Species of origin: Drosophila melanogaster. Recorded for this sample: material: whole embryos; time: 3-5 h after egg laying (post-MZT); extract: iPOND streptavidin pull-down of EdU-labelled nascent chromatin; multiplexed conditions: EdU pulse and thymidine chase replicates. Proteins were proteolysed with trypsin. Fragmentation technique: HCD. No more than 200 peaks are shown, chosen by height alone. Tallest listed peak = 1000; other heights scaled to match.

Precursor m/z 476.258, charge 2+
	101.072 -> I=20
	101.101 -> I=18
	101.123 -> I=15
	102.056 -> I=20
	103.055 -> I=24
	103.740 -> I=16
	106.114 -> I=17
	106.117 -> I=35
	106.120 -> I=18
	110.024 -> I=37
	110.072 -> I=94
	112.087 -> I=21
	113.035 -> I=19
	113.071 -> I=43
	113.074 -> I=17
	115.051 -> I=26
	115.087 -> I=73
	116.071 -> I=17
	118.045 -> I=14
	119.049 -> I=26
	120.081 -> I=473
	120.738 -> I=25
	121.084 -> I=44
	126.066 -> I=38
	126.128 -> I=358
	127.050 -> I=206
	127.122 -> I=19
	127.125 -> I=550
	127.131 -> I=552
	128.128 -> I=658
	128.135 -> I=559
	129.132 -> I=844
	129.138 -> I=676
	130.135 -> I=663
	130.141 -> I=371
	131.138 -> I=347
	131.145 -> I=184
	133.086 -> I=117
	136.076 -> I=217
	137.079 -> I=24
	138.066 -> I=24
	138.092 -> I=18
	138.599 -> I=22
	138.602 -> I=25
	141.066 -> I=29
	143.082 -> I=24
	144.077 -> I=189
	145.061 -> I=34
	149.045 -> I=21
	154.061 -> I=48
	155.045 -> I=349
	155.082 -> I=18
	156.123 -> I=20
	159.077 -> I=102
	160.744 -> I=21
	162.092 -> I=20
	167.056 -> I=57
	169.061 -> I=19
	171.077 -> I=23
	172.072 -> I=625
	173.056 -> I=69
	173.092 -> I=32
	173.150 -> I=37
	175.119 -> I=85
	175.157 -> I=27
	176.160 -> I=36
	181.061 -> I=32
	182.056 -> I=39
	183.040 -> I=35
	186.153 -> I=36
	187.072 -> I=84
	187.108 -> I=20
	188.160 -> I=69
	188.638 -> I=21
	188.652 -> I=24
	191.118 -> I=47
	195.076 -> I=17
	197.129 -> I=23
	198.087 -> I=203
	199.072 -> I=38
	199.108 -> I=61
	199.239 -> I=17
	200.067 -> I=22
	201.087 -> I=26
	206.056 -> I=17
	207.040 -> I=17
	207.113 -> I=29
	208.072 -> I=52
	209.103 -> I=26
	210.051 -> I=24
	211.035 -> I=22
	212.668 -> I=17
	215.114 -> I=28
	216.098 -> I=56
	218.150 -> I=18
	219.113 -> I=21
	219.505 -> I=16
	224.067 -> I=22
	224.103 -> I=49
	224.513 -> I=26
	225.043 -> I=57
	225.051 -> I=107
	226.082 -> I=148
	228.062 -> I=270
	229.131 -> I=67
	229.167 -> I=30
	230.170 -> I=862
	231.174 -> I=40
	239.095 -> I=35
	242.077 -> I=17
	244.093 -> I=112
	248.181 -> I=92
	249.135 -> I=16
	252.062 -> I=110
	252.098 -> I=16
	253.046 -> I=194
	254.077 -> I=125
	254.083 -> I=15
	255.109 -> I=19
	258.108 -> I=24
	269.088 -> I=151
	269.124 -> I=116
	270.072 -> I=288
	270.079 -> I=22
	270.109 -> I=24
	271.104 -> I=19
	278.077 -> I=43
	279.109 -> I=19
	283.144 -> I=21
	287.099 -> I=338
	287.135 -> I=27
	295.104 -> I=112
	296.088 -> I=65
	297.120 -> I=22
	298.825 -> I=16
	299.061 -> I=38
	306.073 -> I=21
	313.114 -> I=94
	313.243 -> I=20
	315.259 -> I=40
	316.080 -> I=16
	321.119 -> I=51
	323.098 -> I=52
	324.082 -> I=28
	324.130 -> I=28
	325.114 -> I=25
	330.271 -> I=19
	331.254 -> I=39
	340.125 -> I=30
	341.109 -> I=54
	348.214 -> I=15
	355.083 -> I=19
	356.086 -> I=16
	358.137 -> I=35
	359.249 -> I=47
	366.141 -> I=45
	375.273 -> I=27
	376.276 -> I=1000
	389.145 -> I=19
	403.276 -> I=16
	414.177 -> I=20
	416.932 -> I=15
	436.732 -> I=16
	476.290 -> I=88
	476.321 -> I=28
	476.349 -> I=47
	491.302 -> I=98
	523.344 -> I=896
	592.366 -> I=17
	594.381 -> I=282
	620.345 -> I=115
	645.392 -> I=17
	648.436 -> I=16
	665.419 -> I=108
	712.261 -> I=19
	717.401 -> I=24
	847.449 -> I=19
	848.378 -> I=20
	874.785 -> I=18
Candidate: NGDAAFK[+229.1629], 0.95
Mods: a TMT 6/10/11-plex tag on K7 | Formula: C39[13C]4H67N10[15N]O13 | Theoretical neutral mass: 950.5024 Da | Share of listed intensity explained: 68% | Bonds covered: 5 of 6 | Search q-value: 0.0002 | Taxon: Drosophila melanogaster | Order not shown by the fragments: N1-G2
Identified fragments: internal AA-CO at 115.087, Imm-F at 120.081, Imm-F M+1 at 121.084, reporter ion at 126.128, reporter ion at 127.122, reporter ion at 127.125, reporter ion at 127.131, reporter ion at 128.128, reporter ion at 128.135, reporter ion at 129.132, reporter ion at 129.138, reporter ion at 130.135, reporter ion at 130.141, reporter ion at 131.138, reporter ion at 131.145, internal AA at 143.082, a2 at 144.077, internal GD-CO at 145.061, b2-H2O at 154.061, b2-NH3 at 155.045, internal DA-CO at 159.077, b2 at 172.072, internal GD at 173.056, internal DA at 187.072, internal AF-CO at 191.118, internal AF at 219.113, cleaved tag at 230.170, cleaved tag M+1 at 231.174, internal GDA at 244.093, internal DAA at 258.108, b3-H2O at 269.088, b3-NH3 at 270.072, b3 at 287.099, b4-H2O at 340.125, b4-NH3 at 341.109, b4 at 358.137, y1-NH3 at 359.249, y1 at 376.276, y2 at 523.344, y3 at 594.381, y4 at 665.419